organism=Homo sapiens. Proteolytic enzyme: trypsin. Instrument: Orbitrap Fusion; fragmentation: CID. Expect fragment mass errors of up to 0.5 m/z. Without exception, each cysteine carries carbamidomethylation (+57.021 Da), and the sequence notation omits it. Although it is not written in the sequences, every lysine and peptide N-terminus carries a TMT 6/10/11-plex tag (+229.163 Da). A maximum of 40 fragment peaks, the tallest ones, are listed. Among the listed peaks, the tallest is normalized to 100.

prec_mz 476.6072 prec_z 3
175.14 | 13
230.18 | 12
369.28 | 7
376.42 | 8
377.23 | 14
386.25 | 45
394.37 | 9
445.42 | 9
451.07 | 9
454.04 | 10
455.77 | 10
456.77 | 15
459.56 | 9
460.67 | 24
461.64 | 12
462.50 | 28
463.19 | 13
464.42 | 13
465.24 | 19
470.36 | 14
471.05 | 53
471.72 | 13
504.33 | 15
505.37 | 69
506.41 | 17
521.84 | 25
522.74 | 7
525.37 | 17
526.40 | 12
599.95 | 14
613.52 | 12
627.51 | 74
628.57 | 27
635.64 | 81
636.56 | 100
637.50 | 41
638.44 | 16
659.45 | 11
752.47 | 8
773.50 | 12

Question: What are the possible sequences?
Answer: FQPGNLRPNR
Match confidence: 0.99
Next best: -

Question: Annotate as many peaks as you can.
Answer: 175.14 [y1] | 369.28 [y3-NH3] | 377.23 [b1] | 386.25 [y3] | 462.50 [y8^2] | 471.05 [p-H2O^3] | 505.37 [b2] | 506.41 [b2 isotope] | 521.84 [b7^2] | 525.37 [y4-NH3] | 627.51 [b9^2] | 659.45 [b4] | 752.47 [y6-NH3] | 773.50 [b5]

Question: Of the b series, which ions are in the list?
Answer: b1, b2, b4, b5, b7 and b9.